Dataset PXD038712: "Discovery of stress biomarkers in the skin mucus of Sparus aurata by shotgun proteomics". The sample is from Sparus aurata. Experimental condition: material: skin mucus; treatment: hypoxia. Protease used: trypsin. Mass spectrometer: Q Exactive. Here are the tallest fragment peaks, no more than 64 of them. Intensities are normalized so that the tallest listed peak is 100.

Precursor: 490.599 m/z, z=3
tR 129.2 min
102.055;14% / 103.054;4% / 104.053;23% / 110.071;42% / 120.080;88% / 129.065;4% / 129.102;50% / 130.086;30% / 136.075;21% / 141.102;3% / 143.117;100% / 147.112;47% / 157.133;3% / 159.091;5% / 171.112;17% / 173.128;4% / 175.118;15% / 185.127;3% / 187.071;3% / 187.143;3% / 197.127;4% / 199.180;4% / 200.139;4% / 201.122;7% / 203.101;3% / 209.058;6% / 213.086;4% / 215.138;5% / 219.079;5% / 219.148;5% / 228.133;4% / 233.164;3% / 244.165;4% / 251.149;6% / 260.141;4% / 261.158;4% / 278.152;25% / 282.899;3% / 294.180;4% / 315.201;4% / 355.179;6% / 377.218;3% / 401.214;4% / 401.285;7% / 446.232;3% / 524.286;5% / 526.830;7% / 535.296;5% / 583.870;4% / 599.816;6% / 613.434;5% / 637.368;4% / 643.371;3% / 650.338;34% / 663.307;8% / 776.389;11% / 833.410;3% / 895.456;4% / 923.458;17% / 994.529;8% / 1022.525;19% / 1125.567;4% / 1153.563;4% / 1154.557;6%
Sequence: GLTERFELFVMK
Match confidence: near certain, 99%
Mods: none
Calculated mass: 1468.7748 Da
Intensity explained: 63%
Backbone bonds with an ion: 8 of 11
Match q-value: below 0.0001
Precursor neutral mass: 1468.775 Da
Order taken from the database: G1-L2, R5-E7
Fragment matches:
102.055 → imm. E
104.053 → imm. M
120.080 → imm. F
129.102 → y1-18
130.086 → y1-17
143.117 → a2
147.112 → y1
171.112 → b2
187.143 → internal LT-28
197.127 → internal LT-18
215.138 → internal LT
233.164 → internal LF-28
244.165 → a3
260.141 → y2-18
261.158 → internal LF
278.152 → y2
377.218 → y3
524.286 → y4
535.296 → y8^2+
599.816 → y9^2+
637.368 → y5
650.338 → y10^2+
833.410 → b7